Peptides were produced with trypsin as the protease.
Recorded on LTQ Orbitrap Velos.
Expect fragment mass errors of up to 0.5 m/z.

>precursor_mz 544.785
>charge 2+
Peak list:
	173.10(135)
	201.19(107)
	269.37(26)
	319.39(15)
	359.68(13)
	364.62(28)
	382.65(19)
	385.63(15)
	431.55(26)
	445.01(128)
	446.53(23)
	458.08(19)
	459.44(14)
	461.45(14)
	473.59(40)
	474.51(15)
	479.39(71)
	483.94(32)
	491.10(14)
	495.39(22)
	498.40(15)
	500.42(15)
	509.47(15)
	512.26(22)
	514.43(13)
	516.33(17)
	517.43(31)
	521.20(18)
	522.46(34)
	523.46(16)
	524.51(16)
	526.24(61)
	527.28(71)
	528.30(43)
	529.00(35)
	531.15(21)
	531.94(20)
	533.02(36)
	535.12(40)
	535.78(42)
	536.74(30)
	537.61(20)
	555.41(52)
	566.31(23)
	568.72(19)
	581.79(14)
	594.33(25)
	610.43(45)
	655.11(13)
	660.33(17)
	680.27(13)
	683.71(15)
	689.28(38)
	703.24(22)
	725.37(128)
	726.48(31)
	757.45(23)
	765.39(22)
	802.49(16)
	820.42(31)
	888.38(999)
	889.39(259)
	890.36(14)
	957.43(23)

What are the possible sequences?
SIYDDLLHL - high

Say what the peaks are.
173.10	a2
201.19	b2
269.37	y2
445.01	y7^2
495.39	y4
566.31	a5
594.33	b5
610.43	y5
689.28	b6-H2O
725.37	y6
726.48	y6 isotope
820.42	b7
888.38	y7
889.39	y7 isotope
957.43	b8

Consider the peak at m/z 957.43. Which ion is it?
The signal at m/z 957.43 corresponds to b8, namely the first 8 residues (SIYDDLLH), charge 1+.

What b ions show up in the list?
b2, b5, b7 and b8.

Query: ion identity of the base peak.
The m/z 888.38 peak is y7, meaning the last 7 residues (YDDLLHL), charge 1+.